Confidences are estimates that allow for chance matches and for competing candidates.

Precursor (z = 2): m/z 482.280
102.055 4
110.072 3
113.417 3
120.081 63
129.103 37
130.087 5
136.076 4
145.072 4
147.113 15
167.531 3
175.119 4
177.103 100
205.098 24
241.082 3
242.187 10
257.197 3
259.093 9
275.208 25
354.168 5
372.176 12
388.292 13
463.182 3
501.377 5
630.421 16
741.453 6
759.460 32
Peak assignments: 147.11 y1 +K, 275.21 y2 +K, 388.29 y3 +I, 501.38 y4 +I, 630.42 y5 +E, 759.46 y6 +E, 205.10 b2 +GF, 463.18 b4 +EE, 129.10 y1-H2O, 130.09 y1-NH3, 257.20 y2-H2O, 741.45 y6-H2O, 177.10 a2, 241.08 internal-EE-H2O, 242.19 internal-IK, 259.09 internal-EE, 354.17 internal-EEI-H2O, 372.18 internal-EEI, 102.06 immonium E, 120.08 immonium F
Shortlist:
- GFEEIIKK: 0.99
Formula: C45H74N10O13 | Backbone bonds with an ion: 6 of 7 | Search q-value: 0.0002 | Residues the ladder does not order: G1-F2

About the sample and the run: The sample is from Mus musculus. Sample details: strain: NIH3T3; material: cell lysate; extract: biotinylated 20(S)-hydroxycholesterol probe pulldown. The protein sample was treated with trypsin for digestion. MS2 fragmentation method: HCD.